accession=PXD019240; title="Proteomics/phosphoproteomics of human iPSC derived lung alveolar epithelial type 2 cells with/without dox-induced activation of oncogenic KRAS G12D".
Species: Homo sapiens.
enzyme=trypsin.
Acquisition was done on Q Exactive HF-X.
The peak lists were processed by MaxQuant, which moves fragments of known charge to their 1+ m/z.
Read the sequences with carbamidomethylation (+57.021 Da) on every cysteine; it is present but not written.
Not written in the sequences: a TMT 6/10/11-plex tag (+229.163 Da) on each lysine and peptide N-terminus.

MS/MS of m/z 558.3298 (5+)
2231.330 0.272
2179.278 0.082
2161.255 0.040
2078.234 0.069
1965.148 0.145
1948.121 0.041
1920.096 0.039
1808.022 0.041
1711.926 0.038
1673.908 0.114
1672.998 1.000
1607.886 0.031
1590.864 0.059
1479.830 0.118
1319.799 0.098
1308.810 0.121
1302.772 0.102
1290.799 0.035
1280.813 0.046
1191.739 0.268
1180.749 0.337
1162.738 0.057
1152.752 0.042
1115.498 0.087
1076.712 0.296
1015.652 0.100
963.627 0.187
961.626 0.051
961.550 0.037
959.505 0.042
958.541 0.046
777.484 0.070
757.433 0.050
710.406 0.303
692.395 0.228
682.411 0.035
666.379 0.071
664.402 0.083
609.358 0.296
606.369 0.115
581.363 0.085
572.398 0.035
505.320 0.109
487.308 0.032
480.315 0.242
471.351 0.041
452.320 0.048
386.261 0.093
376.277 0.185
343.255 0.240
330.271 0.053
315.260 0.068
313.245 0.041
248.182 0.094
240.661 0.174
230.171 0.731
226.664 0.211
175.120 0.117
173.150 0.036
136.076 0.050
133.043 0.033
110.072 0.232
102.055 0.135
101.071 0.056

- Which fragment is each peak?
  230.171: cleaved tag | 1180.749: b6 | 710.406: b4 | 1076.712: y5 | 609.358: b3 | 1191.739: y6 | 480.315: b2 | 343.255: b1 | 110.072: Imm-H | 692.395: b4-H2O | 963.627: y4 | 376.277: y1 | 240.661: b2^2+ | 1965.148: y10 | 102.055: Imm-E | 1308.810: b7 | 1479.830: y8 | 606.369: y3 | 505.320: y2 | 1302.772: y7-NH3 | 1319.799: y7 | 581.363: a3 | 2179.278: y12 | 2078.234: y11 | 315.260: a1 | 1590.864: y9-NH3 | 1162.738: b6-H2O | 101.071: Imm-Q | 452.320: a2 | 1280.813: a7 | 1152.752: a6 | 1948.121: y10-NH3 | 471.351: int(LK) | 2161.255: y12-H2O | 1711.926: b10 | 572.398: int(TLK) | 682.411: a4 | 1290.799: b7-H2O | 133.043: Imm-C(cam) | 487.308: y2-H2O | 1607.886: y9

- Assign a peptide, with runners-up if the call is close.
  LHETLKQCQDLKTEK
Estimated confidence: secure

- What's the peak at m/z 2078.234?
  m/z 2078.234 represents y11, namely the last 11 residues (LKQCQDLKTEK), charge 1+.

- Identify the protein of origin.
  Nuclear mitotic apparatus protein 1 (NUMA1, Q14980), residues 292 to 306.

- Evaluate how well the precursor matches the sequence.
  The m/z should be 558.3300 in theory, so the error is -0.3 ppm.

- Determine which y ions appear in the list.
  y1, y2, y3, y4, y5, y6, y7, y8, y9, y10, y11 and y12.